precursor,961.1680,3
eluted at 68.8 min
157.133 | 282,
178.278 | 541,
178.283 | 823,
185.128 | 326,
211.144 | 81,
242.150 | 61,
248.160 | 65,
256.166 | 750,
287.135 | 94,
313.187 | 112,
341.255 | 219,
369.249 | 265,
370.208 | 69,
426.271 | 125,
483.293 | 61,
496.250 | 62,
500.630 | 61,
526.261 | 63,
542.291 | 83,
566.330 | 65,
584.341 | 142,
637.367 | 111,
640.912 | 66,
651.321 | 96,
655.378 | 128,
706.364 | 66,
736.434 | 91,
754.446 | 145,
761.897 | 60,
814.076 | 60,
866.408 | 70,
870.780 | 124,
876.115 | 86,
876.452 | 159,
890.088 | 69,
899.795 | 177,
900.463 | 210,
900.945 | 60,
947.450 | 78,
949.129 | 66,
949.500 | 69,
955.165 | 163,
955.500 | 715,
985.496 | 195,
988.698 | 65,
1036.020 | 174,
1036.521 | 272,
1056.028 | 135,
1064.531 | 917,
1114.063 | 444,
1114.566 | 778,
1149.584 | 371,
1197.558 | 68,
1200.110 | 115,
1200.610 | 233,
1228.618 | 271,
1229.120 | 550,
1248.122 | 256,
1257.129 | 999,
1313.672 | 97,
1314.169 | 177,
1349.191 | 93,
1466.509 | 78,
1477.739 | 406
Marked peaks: y2 +TK (248.160), y6 (706.364), y13 (1477.739), y18++ (985.496), y19++ +T (1036.020), y20++ +G (1064.531), y21++ +V (1114.063), y22++ +A (1149.584), y23++ +T (1200.110), y24++ +G (1228.618), y25++ +G (1257.129), y26++ +I (1313.672), y26+++ (876.115), y27++ +A (1349.191), y27+++ (899.795), b2 +AL (185.128), b3 +A (256.166), b4 +I (369.249), b5 +G (426.271), b6 +G (483.293), b7 +T (584.341), b8 +A (655.378), b9 +V (754.446), y20-NH3++ (1056.028), y25-H2O++ (1248.122), b7-H2O (566.330), b8-H2O (637.367), b9-H2O (736.434), a2 (157.133), a4 (341.255), precursor-H2O+++ (955.165), precursor-NH3+++ (955.500), internal AIG (242.150), internal GGTA (287.135), y26+++ iso1 (876.452), y19++ iso1 (1036.521), y21++ iso1 (1114.566), y23++ iso1 (1200.610), y24++ iso1 (1229.120), y26++ iso1 (1314.169)
Candidate: ALAIGGTAVGTGINAHPEFGELVSEEITK
Probability correct: 90%
Modified residues: none | Formula: C127H205N33O43 | Intensity explained: 77% | Cleavages seen: 13 of 28 | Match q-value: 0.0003 | Neutral mass: 2880.482 Da

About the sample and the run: Sample source (organism): Bacillus subtilis subsp. subtilis str. 168. Cells crosslinked in suspension with DSSO, lysed; soluble proteome fractionated by protein SEC into pools; tryptic digestion; crosslinked peptides enriched by SCX and separated by peptide SEC; Orbitrap Fusion Lumos or Q Exactive HF LC-MS/MS. Recorded for this sample: strain: 168; material: cells, soluble proteome; treatment: in-cell crosslinking with DSSO; extract: crosslinked peptides enriched by cation exchange and size exclusion chromatography. The sample was digested using trypsin. These spectra were measured on Orbitrap Fusion Lumos.